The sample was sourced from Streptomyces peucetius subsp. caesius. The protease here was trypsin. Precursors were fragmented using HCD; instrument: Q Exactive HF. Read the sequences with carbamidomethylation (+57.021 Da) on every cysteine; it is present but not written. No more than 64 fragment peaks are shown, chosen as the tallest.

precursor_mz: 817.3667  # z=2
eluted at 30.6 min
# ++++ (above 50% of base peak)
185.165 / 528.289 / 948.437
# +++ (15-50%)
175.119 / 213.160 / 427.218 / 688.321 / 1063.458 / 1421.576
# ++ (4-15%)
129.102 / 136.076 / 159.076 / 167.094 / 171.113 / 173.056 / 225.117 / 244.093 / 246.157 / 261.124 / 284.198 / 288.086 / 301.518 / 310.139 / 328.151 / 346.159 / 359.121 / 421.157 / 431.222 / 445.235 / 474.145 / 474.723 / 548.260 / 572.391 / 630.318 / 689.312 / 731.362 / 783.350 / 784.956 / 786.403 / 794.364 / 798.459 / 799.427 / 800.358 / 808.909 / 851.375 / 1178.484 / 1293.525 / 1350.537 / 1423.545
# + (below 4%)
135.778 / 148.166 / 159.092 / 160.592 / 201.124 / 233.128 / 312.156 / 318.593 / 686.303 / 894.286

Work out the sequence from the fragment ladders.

The neutral mass of the precursor (m/z 817.3667, 2+) is 1632.719 Da.

y ladder, read from the C-terminal end, beginning with water plus a proton (19.018):
y1 175.119: +156.101 = R
y2 246.157: +71.038 = A
y(n) 528.289: +282.132 = residues not identified by this step
y(n) 688.321: +160.032 = C(+57.02)
y(n) 851.375: +163.054 = Y
y(n) 948.437: +97.062 = P
y(n) 1063.458: +115.021 = D
y(n) 1178.484: +115.026 = D
y(n) 1293.525: +115.041 = D
y(n) 1350.537: +57.012 = G
y(n) 1421.576: +71.039 = A
Whole peptide (MH+) minus the last y ion: 212.15 = a gap (could be L/I + V, in either order)

b series, read from the N-terminus, beginning at a proton (1.007):
b2 213.160: +212.153 = a gap (could be L/I + V, in either order)
b3 284.198: +71.038 = A
b(n) 686.303: +402.105 = residues not identified by this step
b(n) 783.350: +97.047 = P

Result: {212.153}AGDDDPYC{282.132}AR, incomplete where a mass is shown.

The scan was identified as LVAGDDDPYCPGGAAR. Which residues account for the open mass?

The gap of 212.153 is LV, calculated 212.152.
The gap of 282.132 is PGGA, calculated 282.133.
Calculated mass 1632.720 Da; observed 1632.719 Da.

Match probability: 99%
Peaks accounted for:
948.437,y9+
528.289,y6+
185.165,a2+
213.160,b2+
175.119,y1+
1421.576,y14+
688.321,y7+
1063.458,y10+
246.157,y2+
1350.537,y13+
851.375,y8+
1178.484,y11+
359.121,int(AGDD)
244.093,int(AGD)
1293.525,y12+
474.723,y9++
284.198,b3+
171.113,int(VA)
421.157,int(PYC)
783.350,b8+
136.076,Imm-Y
261.124,int(PY)
173.056,int(GD)
288.086,int(GDD)
233.128,int(PY-CO)
686.303,b7+